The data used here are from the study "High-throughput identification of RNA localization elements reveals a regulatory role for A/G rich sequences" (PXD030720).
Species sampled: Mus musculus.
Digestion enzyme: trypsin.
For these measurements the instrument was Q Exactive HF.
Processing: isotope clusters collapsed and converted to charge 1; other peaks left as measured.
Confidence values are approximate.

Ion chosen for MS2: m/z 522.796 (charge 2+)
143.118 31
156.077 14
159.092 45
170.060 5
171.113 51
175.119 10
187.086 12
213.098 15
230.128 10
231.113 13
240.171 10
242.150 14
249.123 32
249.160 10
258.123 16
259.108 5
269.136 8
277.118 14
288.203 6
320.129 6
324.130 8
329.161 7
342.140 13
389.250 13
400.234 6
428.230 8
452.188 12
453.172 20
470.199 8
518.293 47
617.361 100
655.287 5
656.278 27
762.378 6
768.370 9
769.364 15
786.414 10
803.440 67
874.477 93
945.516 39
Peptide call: VAAWVETLR (almost certain)
Share of listed intensity explained: 68%
Backbone bonds with an ion: 8 of 8
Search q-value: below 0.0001
From protein: CDKN2A-interacting protein (Cdkn2aip, Q8BI72)
Stretches of unproven order: none
Assignments: 175.119 y1 | 288.203 y2 | 389.250 y3 | 518.293 y4 | 617.361 y5 | 803.440 y6 | 874.477 y7 | 945.516 y8 | 171.113 b2 | 242.150 b3 | 428.230 b4 | 786.414 y6-NH3 | 143.118 a2 | 400.234 a4 | 230.128 int AW-CO | 258.123 int AW | 329.161 int AAW | 159.092 immonium W